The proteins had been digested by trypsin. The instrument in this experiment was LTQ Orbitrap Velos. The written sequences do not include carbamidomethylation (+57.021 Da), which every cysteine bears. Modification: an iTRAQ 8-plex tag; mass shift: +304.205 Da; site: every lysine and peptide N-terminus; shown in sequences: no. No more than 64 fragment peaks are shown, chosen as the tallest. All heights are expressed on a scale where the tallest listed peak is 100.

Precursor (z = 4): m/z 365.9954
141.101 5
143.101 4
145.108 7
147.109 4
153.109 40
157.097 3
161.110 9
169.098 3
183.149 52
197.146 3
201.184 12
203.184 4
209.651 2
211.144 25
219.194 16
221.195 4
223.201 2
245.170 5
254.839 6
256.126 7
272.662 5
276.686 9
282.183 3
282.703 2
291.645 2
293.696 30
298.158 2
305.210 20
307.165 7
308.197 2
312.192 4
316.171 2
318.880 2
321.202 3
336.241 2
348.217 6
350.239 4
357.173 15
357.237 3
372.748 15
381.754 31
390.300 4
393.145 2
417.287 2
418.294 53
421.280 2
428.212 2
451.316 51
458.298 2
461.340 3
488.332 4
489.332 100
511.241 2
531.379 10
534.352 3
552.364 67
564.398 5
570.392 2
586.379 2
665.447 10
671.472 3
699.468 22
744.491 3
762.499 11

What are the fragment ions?
- 451.316: y1
- 552.364: y2
- 276.686: y2++
- 665.447: y3
- 762.499: y4
- 381.754: y4++
- 418.294: b1
- 489.332: b2
- 586.379: b3
- 699.468: b4
- 534.352: y2-H2O
- 744.491: y4-H2O
- 372.748: y4-H2O++
- 390.300: a1
- 461.340: a2
- 671.472: a4
- 141.101: internal-AP-CO
- 169.098: internal-AP
- 183.149: internal-PL-CO
- 211.144: internal-PL
- 308.197: internal-PLP
- 312.192: internal-PIT
- 421.280: internal-PLPI
- 305.210: tag ion

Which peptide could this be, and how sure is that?
  LAPLPITK (prob. 99%)